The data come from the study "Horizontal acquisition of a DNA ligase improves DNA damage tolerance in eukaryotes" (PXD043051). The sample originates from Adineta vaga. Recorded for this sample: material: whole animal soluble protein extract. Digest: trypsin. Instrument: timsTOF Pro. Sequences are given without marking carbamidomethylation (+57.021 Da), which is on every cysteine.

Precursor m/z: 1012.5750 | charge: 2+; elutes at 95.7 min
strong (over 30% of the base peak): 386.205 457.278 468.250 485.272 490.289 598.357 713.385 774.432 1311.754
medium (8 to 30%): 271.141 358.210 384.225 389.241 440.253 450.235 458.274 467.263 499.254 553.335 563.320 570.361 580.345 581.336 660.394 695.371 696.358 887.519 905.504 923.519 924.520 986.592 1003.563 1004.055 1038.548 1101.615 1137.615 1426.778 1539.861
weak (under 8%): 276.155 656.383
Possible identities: {"TLGNVIDPLDVINGITLEK": "99%"}
Formula: C90H154N22O30
Calculated monoisotopic mass: 2023.1201 Da
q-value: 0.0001
Neutral mass: 2023.135 Da
Order not shown by the fragments: T1-L2, G3-N4, P8-L9, G14-I15, E18-K19
Fragment annotation:
  276.16 y2
  389.24 y3
  490.29 y4
  660.39 y6
  774.43 y7
  887.52 y8
  986.59 y9
  1101.62 y10
  1311.75 y12
  656.38 y12^2
  1426.78 y13
  1539.86 y14
  905.50 y17^2
  386.21 b4
  485.27 b5
  598.36 b6
  713.39 b7
  923.52 b9
  1038.55 b10
  1137.62 b11
  467.26 b5-H2O
  468.25 b5-NH3
  580.35 b6-H2O
  581.34 b6-NH3
  695.37 b7-H2O
  696.36 b7-NH3
  358.21 a4
  457.28 a5
  570.36 a6
  1003.56 prec-H2O^2
  1004.06 prec-NH3^2
  271.14 int(GNV)
  384.23 int(LGNV)
  924.52 b9 M+1